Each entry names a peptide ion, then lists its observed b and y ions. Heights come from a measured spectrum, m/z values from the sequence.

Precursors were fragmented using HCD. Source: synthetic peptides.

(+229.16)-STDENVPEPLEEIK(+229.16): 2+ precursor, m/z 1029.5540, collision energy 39
317.202	15	b1
376.276	52	y1
418.250	5	b2
489.360	29	y2
533.277	59	b3
618.402	20	y3
662.319	27	b4
747.445	14	y4
776.362	100	b5
860.529	3	y5
875.431	50	b6
957.582	47	y6
972.484	3	b7
1086.624	5	y7
1101.526	14	b8
1183.677	53	y8
1282.746	4	y9
1569.748	4	b12

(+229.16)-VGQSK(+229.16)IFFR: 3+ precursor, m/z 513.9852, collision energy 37
175.119	12	y1
322.187	1	y2
329.239	3	b1
386.260	2	b2
469.256	2	y3
479.808	18	b5^2
514.319	100	b3
536.350	14	b6^2
577.848	1	y7^2
582.340	2	y4
601.351	2	b4
606.359	14	y8^2
609.884	13	b7^2
683.418	9	b8^2
1211.710	3	y8

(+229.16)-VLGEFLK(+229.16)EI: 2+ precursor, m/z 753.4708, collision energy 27
329.239	77	b1
442.323	46	b2
499.344	7	b3
618.402	19	y3
623.402	72	b7^2
628.387	30	b4
687.924	100	b8^2
731.486	15	y4
775.455	16	b5
878.555	22	y5
888.539	22	b6
1007.597	11	y6
1064.619	39	y7
1177.703	56	y8

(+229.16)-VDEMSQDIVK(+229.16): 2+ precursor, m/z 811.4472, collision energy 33
329.239	26	b1
376.276	74	y1
444.266	64	b2
475.344	35	y2
573.308	40	b3
588.428	62	y3
703.455	19	y4
704.349	27	b4
791.381	15	b5
831.514	10	y5
918.546	26	y6
919.439	14	b6
1034.466	100	b7
1049.586	19	y7
1147.550	35	b8
1178.629	26	y8
1246.619	30	b9
1293.656	28	y9

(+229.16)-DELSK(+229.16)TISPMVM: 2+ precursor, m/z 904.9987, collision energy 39
150.058	9	y1
249.127	15	y2
345.197	62	b1
474.240	48	b2
477.220	11	y4
566.834	87	b6^2
587.324	26	b3
623.376	51	b7^2
666.892	100	b8^2
674.356	17	b4
715.419	18	b9^2
780.939	37	b10^2
830.473	10	b11^2
1031.614	10	b5
1132.661	13	b6
1245.745	5	b7
1332.777	6	b8

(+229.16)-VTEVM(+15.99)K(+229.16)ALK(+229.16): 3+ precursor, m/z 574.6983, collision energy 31
329.239	78	b1
376.276	53	y1
430.286	19	b2
459.331	26	y4^2
489.360	31	y2
532.849	18	y5^2
559.329	46	b3
560.397	20	y3
581.849	20	b6^2
582.383	46	y6^2
617.367	27	b7^2
646.904	18	y7^2
658.397	23	b4
673.910	27	b8^2
697.428	100	y8^2
917.655	7	y4

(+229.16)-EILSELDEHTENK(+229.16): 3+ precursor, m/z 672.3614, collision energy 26
359.213	8	b1
360.708	2	y4^2
376.276	20	y1
429.238	74	y5^2
472.297	6	b2
490.319	37	y2
493.759	100	y6^2
551.272	10	y7^2
585.381	9	b3
607.814	21	y8^2
619.361	57	y3
648.338	80	b9^2
698.862	49	b10^2
715.852	3	y10^2
720.409	76	y4
763.383	16	b11^2
772.394	3	y11^2
801.456	16	b5
820.404	7	b12^2
828.936	3	y12^2
857.468	6	y5
914.540	6	b6
986.510	1	y6
1029.567	35	b7
1101.537	1	y7
1158.609	23	b8

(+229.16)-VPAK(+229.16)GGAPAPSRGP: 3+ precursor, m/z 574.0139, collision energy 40
116.071	4	y1
173.092	9	y2
329.193	2	y3
329.239	53	b1
341.188	3	y7^2
416.225	1	y4
427.797	4	b4^2
456.308	1	b5^2
484.818	7	b6^2
497.328	1	b3
513.278	8	y5
520.337	21	b7^2
568.863	3	b8^2
584.315	3	y6
604.382	21	b9^2
612.357	6	y11^2
647.875	9	y12^2
681.368	15	y7
696.401	100	y13^2
752.405	2	y8
809.426	3	y9
866.448	7	y10

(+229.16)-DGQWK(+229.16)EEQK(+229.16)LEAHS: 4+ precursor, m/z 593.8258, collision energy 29
243.109	25	y2
314.146	17	y3
601.832	8	b6^2
606.344	33	b9^3
644.038	17	b10^3
687.052	83	b11^3
710.731	100	b12^3

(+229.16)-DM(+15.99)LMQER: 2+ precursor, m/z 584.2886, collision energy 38
175.119	100	y1
304.162	6	y2
345.197	45	b1
432.220	5	y3
492.233	10	b2
563.261	12	y4
605.317	18	b3
676.345	10	y5
736.357	9	b4
823.380	4	y6
864.416	5	b5
993.458	3	b6

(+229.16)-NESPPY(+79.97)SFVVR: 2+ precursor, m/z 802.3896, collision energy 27
175.119	47	y1
274.187	19	y2
344.213	17	b1
373.256	7	y3
473.256	56	b2
560.288	100	b3
1044.491	69	y8
1131.523	27	y9
1231.523	4	b8
1260.566	4	y10
1330.592	10	b9
1429.660	11	b10

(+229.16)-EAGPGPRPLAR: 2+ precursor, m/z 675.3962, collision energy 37
175.119	100	y1
359.213	16	b1
430.250	12	b2
447.753	6	b7^2
456.293	12	y4
460.775	4	y9^2
487.271	19	b3
496.293	31	y10^2
588.340	5	b10^2
641.346	11	b5
863.521	4	y8
894.500	7	b7
920.542	4	y9
991.580	8	y10
1175.673	26	b10